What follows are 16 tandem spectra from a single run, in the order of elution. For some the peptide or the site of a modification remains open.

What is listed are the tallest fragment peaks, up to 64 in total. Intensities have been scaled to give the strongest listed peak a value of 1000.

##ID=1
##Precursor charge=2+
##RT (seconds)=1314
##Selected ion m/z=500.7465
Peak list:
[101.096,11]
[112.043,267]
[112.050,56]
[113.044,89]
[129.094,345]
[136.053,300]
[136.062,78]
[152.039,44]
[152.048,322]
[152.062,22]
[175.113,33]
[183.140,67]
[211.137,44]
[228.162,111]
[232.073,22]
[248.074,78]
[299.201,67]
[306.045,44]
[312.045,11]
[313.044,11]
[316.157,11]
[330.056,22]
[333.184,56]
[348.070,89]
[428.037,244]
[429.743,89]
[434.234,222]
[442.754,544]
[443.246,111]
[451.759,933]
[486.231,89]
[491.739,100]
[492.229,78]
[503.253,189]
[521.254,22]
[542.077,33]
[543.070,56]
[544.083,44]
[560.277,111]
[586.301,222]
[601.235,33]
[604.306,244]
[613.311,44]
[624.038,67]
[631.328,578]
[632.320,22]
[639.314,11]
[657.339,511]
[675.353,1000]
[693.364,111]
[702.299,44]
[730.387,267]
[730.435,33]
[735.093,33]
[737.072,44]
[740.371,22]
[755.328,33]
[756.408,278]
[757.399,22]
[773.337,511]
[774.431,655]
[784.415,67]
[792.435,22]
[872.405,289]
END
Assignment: KVATS[Phospho]TGTR
Estimated confidence: probable
Also possible: none
Theoretical neutral mass: 999.4750 Da; Precursor mass error: +3.4 ppm; Explained intensity: 28%; Cleavages seen: 3 of 8; Protein match: Chlorophyll a-b binding protein CP29 (Lhcb4, Q93WD2); Order taken from the database: K1-T4, G7-R9
Fragment matches: 333.184: y3 +GTR; 434.234: y4 +T; 601.235: y5 +S[Phospho]; 316.157: y3-NH3; 503.253: y5-H3PO4; 604.306: y6-H3PO4; 675.353: y7-H3PO4; 451.759: precursor-H3PO4++; 491.739: precursor-H2O++; 492.229: precursor-NH3++

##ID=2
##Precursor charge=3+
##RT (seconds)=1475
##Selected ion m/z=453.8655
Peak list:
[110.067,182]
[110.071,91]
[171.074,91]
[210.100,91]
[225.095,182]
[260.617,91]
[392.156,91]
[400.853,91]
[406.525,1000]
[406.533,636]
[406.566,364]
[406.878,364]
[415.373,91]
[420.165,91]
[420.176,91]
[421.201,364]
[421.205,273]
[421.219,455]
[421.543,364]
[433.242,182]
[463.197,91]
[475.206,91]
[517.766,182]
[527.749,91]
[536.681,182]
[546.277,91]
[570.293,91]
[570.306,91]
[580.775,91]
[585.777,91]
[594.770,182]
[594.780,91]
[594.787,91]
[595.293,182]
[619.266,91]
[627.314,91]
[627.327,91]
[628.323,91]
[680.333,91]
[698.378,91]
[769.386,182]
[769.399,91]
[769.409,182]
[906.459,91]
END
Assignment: T[Phospho]SGGAHAAGHTGQK
Estimated confidence: favoured
Also possible: TS[Phospho]GGAHAAGHTGQK (outside chance)
The site of the modification is ambiguous.
Protein match: Plasma membrane ATPase (PMA2, Q93Z22)
Fragment matches under the best match: 433.242: y4; 570.306: y5 +H; 627.327: y6 +G; 769.399: y8 +AA; 906.459: y9 +H; 517.766: y11++ +GA; 546.277: y12++ +G; 171.074: b2-H3PO4; 421.205: precursor-H3PO4+++; 110.071: imm(H); 421.543: precursor-H3PO4+++ 13C

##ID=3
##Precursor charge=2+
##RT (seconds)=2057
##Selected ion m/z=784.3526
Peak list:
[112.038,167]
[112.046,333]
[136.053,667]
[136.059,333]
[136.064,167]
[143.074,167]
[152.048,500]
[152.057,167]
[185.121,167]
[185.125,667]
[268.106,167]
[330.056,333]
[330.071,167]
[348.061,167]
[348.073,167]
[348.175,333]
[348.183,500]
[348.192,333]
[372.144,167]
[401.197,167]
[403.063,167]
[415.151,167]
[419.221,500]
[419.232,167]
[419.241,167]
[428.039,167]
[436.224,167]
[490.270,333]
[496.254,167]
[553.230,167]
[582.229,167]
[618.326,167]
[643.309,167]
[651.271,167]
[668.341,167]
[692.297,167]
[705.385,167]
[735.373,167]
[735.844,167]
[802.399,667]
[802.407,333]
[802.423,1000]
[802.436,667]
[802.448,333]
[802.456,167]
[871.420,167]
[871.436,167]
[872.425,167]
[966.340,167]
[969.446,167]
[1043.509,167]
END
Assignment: IAAGDGNS[Phospho]PSGAAAGGSK
Estimated confidence: probable
Also possible: none
Theoretical neutral mass: 1566.6675 Da; Precursor mass error: +14.7 ppm; Explained intensity: 22%; Cleavages seen: 6 of 17; Protein match: 1,3-beta-glucan synthase (CHLRE_13g574900v5, A0A2K3CZX6); Order taken from the database: I1-A2, A3-S8, P9-S10, G11-A12, G15-K18
Fragment matches: 348.192: y4; 419.221: y5 +A; 490.270: y6 +A; 618.326: y8 +GA; 802.407: y10 +PS; 692.297: y16++; 185.125: b2 +IA; 871.420: y11-H3PO4; 436.224: y11-H3PO4++; 872.425: y11-H3PO4 13C

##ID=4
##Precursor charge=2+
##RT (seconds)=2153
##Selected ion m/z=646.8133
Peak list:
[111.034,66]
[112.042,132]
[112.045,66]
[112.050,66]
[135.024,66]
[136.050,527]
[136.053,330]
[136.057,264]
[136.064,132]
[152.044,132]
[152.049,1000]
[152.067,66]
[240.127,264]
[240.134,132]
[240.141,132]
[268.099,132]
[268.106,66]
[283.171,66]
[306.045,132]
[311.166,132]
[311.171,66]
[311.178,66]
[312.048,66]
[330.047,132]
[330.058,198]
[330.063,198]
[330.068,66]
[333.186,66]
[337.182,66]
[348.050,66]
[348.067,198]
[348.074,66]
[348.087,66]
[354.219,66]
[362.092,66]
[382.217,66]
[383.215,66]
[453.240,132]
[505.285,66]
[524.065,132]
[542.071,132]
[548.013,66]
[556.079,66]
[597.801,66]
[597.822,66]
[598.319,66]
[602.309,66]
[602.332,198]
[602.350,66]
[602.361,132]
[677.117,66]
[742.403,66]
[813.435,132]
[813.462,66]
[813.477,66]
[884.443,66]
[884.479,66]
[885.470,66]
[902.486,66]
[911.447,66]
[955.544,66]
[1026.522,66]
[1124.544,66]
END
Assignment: APAAAAAS[Phospho]PTASAR
Estimated confidence: probable
Also possible: none
Theoretical neutral mass: 1291.5922 Da; Precursor mass error: +15.4 ppm; Explained intensity: 13%; Cleavages seen: 5 of 13; Protein match: ABC1 atypical kinase-like domain-containing protein (CHLRE_07g347980v5, A0A2K3DL35); Order taken from the database: A1-A3, A7-S8, P9-A11, S12-R14
Fragment matches: 333.186: y3 +SAR; 602.332: y6 +PTA; 240.134: b3 +APA; 311.171: b4 +A; 453.240: b6 +AA; 813.435: y9-H3PO4; 884.443: y10-H3PO4; 1026.522: y12-H3PO4; 597.822: precursor-H3PO4++; 598.319: precursor-H3PO4++ 13C

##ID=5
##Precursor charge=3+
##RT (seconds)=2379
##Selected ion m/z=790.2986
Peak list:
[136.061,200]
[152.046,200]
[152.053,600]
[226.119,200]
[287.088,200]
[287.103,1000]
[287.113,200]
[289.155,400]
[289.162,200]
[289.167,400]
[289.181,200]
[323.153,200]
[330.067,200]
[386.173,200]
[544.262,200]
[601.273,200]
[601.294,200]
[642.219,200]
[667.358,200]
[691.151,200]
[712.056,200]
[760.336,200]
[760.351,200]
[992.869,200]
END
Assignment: DGNVGVS[Phospho]DKEGDEEDTS[Phospho]ADGGR
Estimated confidence: uncertain
Also possible: DGNVGVS[Phospho]DKEGDEEDT[Phospho]SADGGR (outside chance); DGNVGVSDKEGDEEDT[Phospho]S[Phospho]ADGGR (outside chance)
The site of the modification is ambiguous.
Protein match: Histone deacetylase interacting domain-containing protein (CHLRE_03g180800v5, A0A2K3DXQ9)
Fragment matches under the best match: 289.162: y3 +GGR; 642.219: y6 +S[Phospho]AD; 287.103: b3 +DGN; 386.173: b4 +V; 323.153: y7-H3PO4++; 760.336: y8-H3PO4

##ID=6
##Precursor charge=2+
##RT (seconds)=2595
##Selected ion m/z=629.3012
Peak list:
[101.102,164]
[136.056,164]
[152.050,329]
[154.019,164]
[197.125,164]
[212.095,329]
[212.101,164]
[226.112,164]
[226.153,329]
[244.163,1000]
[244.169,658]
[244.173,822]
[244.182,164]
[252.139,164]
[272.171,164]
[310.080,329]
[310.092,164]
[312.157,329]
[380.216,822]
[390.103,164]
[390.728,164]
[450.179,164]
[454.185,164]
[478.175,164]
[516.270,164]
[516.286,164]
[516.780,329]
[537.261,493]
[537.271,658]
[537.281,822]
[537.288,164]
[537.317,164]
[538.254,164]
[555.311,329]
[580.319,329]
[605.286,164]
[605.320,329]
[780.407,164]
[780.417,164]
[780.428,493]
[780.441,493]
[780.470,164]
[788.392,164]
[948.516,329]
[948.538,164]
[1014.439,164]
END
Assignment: GAT[Phospho]PAPGAPVDPK
Estimated confidence: probable
Also possible: none
Theoretical neutral mass: 1256.5802 Da; Precursor mass error: +6.1 ppm; Explained intensity: 33%; Cleavages seen: 4 of 12; Order taken from the database: G1-T3, P4-A5, P6-A8, P9-D11, P12-K13
Fragment matches: 244.163: y2 +PK; 555.311: y5 +PVD; 780.428: y8 +PGA; 948.516: y10 +PA; 310.080: b3 +GAT[Phospho]; 478.175: b5 +PA; 1014.439: b11; 516.286: y11-H3PO4++; 212.101: b3-H3PO4; 450.179: a5; 580.319: precursor-H3PO4++; 312.157: internal PVD; 537.271: internal PGAPVD

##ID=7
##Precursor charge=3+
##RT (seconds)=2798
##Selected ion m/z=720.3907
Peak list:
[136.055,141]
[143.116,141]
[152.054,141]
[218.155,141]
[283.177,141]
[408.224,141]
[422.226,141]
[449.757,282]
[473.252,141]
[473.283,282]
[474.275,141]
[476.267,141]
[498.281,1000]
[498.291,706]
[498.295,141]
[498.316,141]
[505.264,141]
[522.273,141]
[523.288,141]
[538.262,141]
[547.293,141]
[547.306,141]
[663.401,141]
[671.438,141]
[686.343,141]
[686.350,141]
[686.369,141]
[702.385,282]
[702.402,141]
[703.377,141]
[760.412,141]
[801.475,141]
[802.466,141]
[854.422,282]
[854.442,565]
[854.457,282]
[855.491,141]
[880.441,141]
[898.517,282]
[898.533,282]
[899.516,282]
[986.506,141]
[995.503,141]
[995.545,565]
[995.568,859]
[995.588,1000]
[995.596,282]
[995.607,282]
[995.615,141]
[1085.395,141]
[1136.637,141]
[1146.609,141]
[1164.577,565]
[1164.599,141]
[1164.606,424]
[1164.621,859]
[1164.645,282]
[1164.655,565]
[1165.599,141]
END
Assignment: KAAEGGATPAPAAAPPVGATPASAK
Estimated confidence: probable
Also possible: none
Theoretical neutral mass: 2158.1382 Da; Precursor mass error: +5.6 ppm; Explained intensity: 29%; Cleavages seen: 8 of 24; Protein match: Uncharacterized protein (CHLRE_02g095146v5, A8JEG6); Order taken from the database: K1-T8, P9-A10, P11-A13, P16-V17, G18-T20, P21-S23, A24-K25
Fragment matches: 218.155: y2 +AK; 473.283: y5 +PAS; 702.385: y8 +GAT; 898.517: y10 +PV; 449.757: y10++; 995.545: y11 +P; 498.281: y11++; 686.350: b8; 854.442: b10 +PA; 547.293: b13++ +PAA; 1164.599: b14 +A; 1146.609: b14-H2O; 408.224: internal PAPAA; 523.288: internal PPVGAT; 899.516: y10 13C

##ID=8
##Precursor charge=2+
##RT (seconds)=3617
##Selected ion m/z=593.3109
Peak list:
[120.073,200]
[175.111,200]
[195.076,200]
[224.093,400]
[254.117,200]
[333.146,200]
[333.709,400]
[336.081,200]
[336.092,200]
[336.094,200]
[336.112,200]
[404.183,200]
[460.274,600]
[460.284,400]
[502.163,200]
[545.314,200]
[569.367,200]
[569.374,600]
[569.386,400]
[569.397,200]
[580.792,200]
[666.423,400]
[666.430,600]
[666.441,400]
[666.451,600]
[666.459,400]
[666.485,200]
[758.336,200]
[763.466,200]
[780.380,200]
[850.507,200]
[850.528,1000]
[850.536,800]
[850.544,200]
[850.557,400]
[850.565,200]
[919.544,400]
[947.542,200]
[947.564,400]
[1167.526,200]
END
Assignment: APS[Phospho]PSPPLLAR
Estimated confidence: probable
Also possible: none
Theoretical neutral mass: 1184.5955 Da; Precursor mass error: +9.9 ppm; Explained intensity: 22%; Cleavages seen: 3 of 10; Protein match: tRNA pseudouridine(55) synthase (CHLRE_12g506900v5, A0A2K3D2W1); Order taken from the database: A1-S3, P4-S5, P7-R11
Fragment matches: 569.374: y5; 666.430: y6 +P; 850.507: y8 +PS; 336.094: b3 +APS[Phospho]; 919.544: y9-H3PO4; 460.274: y9-H3PO4++; 502.163: b5-H2O

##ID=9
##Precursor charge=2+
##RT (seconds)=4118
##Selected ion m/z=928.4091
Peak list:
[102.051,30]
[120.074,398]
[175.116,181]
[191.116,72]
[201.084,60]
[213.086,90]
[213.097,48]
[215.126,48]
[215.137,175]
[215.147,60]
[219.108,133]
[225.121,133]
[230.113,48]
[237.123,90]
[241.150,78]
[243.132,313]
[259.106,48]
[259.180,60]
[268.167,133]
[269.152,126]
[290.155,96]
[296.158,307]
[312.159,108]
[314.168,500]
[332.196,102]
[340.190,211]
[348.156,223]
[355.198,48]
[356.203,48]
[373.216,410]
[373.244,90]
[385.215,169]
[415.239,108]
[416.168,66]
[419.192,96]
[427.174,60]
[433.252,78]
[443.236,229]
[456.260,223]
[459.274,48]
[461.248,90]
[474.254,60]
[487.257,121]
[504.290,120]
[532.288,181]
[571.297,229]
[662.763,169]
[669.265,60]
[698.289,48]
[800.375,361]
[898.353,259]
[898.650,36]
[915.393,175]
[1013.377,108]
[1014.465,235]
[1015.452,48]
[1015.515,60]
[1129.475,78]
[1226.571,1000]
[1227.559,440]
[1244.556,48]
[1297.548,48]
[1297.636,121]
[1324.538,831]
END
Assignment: ELAFAPDVDGGDDT[Phospho]PTR
Estimated confidence: secure
Also possible: none
Theoretical neutral mass: 1854.7673 Da; Precursor mass error: +19.6 ppm; Explained intensity: 34%; Cleavages seen: 8 of 16; Protein match: 1,3-beta-glucan synthase (CHLRE_13g574900v5, A0A2K3CZX6); Order taken from the database: E1-L2, P6-V8, D9-D12, D13-T14, P15-T16
Fragment matches: 175.116: y1 +R; 373.216: y3 +PT; 669.265: y5 +DT[Phospho]; 1013.377: y9; 662.763: y12++ +PDV; 243.132: b2 +EL; 314.168: b3 +A; 461.248: b4 +F; 456.260: y4-H3PO4; 915.393: y9-H3PO4; 1014.465: y10-H3PO4; 1129.475: y11-H3PO4; 1297.548: y13-H3PO4; 225.121: b2-H2O; 296.158: b3-H2O; 443.236: b4-H2O; 215.137: a2; 332.196: internal LAF

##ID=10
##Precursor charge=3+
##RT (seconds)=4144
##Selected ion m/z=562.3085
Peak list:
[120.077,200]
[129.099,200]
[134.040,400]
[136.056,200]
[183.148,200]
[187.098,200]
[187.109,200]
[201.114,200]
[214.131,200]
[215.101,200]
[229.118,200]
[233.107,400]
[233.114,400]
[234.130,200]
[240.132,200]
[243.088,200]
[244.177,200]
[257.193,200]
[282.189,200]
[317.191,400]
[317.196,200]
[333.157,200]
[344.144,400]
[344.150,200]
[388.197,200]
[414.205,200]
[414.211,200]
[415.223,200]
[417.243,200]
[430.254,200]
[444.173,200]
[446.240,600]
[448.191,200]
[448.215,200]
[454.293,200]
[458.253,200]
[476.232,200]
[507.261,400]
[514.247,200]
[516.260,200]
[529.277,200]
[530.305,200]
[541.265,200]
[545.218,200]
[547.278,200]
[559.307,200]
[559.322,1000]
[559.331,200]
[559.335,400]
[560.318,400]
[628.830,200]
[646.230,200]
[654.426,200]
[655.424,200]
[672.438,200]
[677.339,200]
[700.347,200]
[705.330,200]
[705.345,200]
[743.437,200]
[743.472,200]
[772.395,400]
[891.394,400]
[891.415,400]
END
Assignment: KKADAEEVAALIEAAR
Estimated confidence: probable
Also possible: none
Theoretical neutral mass: 1683.9155 Da; Precursor mass error: -7.0 ppm; Explained intensity: 20%; Cleavages seen: 7 of 15; Protein match: valine--tRNA ligase (CHLRE_12g537100v5, A0A2K3D577); Order taken from the database: A3-E7, V8-A9, A14-R16
Fragment matches: 317.191: y3 +AAR; 446.240: y4 +E; 559.322: y5 +I; 743.437: y7 +AL; 257.193: b2 +KK; 772.395: b7; 507.261: b10++ +VAA

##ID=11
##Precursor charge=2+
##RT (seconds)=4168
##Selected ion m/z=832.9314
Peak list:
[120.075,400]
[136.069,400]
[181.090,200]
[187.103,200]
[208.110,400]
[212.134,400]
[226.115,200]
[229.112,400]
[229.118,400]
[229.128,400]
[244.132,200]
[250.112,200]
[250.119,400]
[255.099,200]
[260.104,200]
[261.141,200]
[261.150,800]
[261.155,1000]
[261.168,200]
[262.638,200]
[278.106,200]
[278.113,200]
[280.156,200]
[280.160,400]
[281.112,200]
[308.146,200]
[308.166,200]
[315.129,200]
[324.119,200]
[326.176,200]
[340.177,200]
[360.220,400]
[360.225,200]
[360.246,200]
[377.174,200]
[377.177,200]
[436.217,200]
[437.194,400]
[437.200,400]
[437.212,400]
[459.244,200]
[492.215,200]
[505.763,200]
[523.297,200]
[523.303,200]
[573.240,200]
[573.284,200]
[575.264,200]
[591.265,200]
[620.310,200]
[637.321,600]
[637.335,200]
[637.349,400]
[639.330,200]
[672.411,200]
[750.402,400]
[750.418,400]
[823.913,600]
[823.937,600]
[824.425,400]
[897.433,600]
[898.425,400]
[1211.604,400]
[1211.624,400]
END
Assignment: QPVEFDQAINYVNK
Estimated confidence: secure
Also possible: none
Theoretical neutral mass: 1663.8206 Da; Precursor mass error: +16.6 ppm; Explained intensity: 25%; Cleavages seen: 7 of 13; Protein match: Histone deacetylase interacting domain-containing protein (CHLRE_03g180800v5, A0A2K3DXQ9); Order taken from the database: Q1-P2, V3-E4, F5-A8, N13-K14
Fragment matches: 261.155: y2 +NK; 360.225: y3 +V; 523.297: y4 +Y; 637.335: y5 +N; 750.418: y6 +I; 1211.604: y10; 226.115: b2 +QP; 244.132: y2-NH3; 620.310: y5-NH3; 208.110: b2-H2O; 308.166: b3-NH3; 436.217: b4-H2O; 437.200: b4-NH3; 823.913: precursor-H2O++; 315.129: internal DQA

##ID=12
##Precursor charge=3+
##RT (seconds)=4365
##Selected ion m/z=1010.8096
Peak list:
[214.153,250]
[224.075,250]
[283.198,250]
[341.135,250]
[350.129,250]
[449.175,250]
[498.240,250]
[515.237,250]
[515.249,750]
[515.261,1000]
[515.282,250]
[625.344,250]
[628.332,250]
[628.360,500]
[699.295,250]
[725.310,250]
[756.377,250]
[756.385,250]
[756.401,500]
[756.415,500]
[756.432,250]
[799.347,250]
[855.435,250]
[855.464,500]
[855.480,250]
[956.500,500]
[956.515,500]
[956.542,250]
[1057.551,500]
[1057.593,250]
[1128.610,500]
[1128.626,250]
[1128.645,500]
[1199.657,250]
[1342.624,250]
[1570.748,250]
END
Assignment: VGSDGS[Phospho]AELKEDDGIDYAATTVQLPGGER
Estimated confidence: outside chance
Also possible: VGS[Phospho]DGSAELKEDDGIDYAATTVQLPGGER (outside chance); VGSDGSAELKEDDGIDY[Phospho]AATTVQLPGGER (outside chance)
The site of the modification is ambiguous.
Fragment matches under the best match: 515.261: y5; 628.332: y6 +L; 756.401: y7 +Q; 855.464: y8 +V; 956.515: y9 +T; 1057.551: y10 +T; 1128.610: y11 +A; 1199.657: y12 +A; 498.240: y5-NH3

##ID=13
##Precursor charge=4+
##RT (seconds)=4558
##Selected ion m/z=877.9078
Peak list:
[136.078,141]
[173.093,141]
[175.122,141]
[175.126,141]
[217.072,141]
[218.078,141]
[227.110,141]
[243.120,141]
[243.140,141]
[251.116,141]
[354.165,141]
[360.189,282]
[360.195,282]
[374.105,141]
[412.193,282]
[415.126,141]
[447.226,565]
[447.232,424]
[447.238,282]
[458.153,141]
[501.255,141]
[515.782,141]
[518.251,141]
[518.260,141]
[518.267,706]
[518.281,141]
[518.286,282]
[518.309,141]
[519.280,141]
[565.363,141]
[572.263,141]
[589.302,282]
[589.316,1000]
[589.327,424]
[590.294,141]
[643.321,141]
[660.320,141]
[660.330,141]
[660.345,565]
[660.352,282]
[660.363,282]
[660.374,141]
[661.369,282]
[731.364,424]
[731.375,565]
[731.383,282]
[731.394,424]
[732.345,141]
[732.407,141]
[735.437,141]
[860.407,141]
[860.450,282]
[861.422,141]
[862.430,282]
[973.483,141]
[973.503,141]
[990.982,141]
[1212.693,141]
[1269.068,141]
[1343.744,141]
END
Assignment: EAPPT[Phospho]PERPLAALSYASSDDEEELEAAAASGQR
Estimated confidence: favoured
Also possible: EAPPTPERPLAALSY[Phospho]ASSDDEEELEAAAASGQR (outside chance)
The site of the modification is ambiguous.
Fragment matches under the best match: 175.122: y1 +R; 360.195: y3 +GQ; 447.232: y4 +S; 518.267: y5 +A; 589.302: y6 +A; 660.345: y7 +A; 731.383: y8 +A; 860.407: y9 +E; 973.503: y10 +L; 643.321: y7-NH3; 173.093: a2; 136.078: imm(Y)

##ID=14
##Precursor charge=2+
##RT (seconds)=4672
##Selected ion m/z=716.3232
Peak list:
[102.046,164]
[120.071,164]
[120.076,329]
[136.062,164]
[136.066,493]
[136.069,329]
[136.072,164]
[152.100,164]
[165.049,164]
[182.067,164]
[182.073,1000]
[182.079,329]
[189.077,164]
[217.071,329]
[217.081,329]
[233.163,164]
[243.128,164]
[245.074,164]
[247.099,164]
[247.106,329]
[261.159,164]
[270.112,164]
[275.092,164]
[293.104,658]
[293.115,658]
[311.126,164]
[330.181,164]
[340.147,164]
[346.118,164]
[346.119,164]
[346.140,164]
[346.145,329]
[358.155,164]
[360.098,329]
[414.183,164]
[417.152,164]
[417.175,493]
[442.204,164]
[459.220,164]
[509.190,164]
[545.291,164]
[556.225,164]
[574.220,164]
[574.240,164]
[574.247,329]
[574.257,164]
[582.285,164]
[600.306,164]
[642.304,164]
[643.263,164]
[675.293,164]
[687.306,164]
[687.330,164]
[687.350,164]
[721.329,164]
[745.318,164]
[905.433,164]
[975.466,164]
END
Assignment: LTDEDLFASEEY
Estimated confidence: probable
Also possible: none
Theoretical neutral mass: 1430.6089 Da; Precursor mass error: +16.0 ppm; Explained intensity: 17%; Cleavages seen: 6 of 11; Protein match: TOG domain-containing protein (CHLRE_01g015600v5, A0A2K3E5R0); Order taken from the database: L1-E4, F7-A8, S9-E10
Fragment matches: 182.079: y1 +Y; 311.126: y2 +E; 745.318: y6; 459.220: b4; 574.240: b5 +D; 687.330: b6 +L; 905.433: b8 +FA; 293.115: y2-H2O; 509.190: y4-H2O; 556.225: b5-H2O

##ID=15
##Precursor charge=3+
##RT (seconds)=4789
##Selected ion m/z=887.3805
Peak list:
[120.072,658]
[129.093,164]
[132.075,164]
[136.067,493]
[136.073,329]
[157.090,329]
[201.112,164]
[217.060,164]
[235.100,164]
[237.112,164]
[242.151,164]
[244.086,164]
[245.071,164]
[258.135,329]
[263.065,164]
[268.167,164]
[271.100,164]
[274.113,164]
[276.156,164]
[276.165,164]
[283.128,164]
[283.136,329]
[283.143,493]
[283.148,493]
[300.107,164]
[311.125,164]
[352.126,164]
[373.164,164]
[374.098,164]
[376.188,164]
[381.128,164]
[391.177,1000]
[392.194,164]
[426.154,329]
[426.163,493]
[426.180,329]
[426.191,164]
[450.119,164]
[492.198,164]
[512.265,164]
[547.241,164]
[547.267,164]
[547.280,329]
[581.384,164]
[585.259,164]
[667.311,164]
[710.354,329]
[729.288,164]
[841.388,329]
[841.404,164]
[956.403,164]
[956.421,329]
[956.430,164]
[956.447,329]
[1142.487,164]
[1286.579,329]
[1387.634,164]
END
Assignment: YFDLQDM[Oxidation]ENTTGSWDMYGVDEK
Estimated confidence: probable
Also possible: none
Theoretical neutral mass: 2659.0731 Da; Precursor mass error: +17.5 ppm; Explained intensity: 28%; Cleavages seen: 8 of 21; Protein match: Photosystem I reaction center subunit VI, chloroplastic (PSAH, P13352); Order taken from the database: Y1-D3, L4-Q5, D6-S13, M16-Y17, G18-V19, E21-K22
Fragment matches: 276.156: y2 +EK; 391.177: y3 +D; 547.267: y5 +GV; 841.388: y7 +MY; 956.403: y8 +D; 1142.487: y9 +W; 426.163: b3 +YFD; 667.311: b5 +LQ; 373.164: y3-H2O; 237.112: y4-NH3++; 283.143: a2; 376.188: internal FDL; 136.073: imm(Y)

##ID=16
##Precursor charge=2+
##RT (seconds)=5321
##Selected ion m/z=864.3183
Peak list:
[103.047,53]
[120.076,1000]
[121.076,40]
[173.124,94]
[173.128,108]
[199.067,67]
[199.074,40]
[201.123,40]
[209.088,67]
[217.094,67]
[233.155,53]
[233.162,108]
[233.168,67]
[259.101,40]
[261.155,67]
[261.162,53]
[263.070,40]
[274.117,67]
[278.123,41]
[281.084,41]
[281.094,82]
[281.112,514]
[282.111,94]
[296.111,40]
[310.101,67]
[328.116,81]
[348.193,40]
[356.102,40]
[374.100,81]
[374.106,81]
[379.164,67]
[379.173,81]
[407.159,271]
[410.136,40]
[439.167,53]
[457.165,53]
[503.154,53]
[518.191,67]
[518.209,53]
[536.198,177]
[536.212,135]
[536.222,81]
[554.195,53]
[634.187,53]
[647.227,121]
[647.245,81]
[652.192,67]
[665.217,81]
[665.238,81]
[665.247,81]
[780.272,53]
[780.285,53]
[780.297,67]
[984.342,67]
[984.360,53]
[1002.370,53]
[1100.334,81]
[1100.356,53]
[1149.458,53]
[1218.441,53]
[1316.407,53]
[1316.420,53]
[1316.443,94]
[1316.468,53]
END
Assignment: EPS[Phospho]EEEDM[Oxidation]GFSLFD
Estimated confidence: uncertain
Also possible: EPSEEEDM[Oxidation]GFS[Phospho]LFD (outside chance)
The site of the modification is ambiguous.
Fragment matches under the best match: 281.112: y2 +FD; 652.192: b5; 1100.334: b9; 634.187: b5-H2O; 1316.407: b11-H2O

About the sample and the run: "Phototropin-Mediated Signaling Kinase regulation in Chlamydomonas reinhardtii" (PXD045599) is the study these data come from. The sample comes from Chlamydomonas reinhardtii. Digestion: trypsin. The measurements were made on TripleTOF 5600.